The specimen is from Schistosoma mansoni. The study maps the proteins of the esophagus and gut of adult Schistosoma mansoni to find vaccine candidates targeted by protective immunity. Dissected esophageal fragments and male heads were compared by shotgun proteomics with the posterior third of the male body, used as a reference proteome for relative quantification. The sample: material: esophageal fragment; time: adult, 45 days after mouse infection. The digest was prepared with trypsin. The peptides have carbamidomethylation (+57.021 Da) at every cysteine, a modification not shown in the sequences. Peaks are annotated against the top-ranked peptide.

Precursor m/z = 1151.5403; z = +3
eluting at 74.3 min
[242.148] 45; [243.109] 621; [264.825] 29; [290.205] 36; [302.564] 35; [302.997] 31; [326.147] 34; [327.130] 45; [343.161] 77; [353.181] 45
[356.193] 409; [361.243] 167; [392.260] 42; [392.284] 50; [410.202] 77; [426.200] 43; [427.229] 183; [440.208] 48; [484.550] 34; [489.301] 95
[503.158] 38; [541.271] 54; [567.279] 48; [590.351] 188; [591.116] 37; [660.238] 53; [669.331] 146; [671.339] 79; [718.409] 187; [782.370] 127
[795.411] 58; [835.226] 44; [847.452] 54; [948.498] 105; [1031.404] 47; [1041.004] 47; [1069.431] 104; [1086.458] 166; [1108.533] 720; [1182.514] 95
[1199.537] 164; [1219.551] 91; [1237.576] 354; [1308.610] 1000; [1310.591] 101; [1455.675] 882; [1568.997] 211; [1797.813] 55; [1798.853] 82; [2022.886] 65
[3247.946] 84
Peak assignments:
- int. QL, 242.148
- b2, 243.109
- int. LDN, 343.161
- b3, 356.193
- y3, 361.243
- b4-NH3, 410.202
- b4, 427.229
- y4, 489.301
- b5, 541.271
- y5, 590.351
- b6, 669.331
- y6, 718.409
- y7, 847.452
- y8, 948.498
- b9-NH3, 1069.431
- b9, 1086.458
- y9, 1108.533
- b10-NH3, 1182.514
- b10, 1199.537
- y10-H2O, 1219.551
- y10, 1237.576
- y11, 1308.610
- y12, 1455.675
- y15, 1797.813
ID: NQLANQCQEIQSQLDNLFAECTEQTQTIK (99%)
Chemical formula: C142H230N42O54S2
Precursor error: +0.2 ppm
Bonds covered: 18 of 28
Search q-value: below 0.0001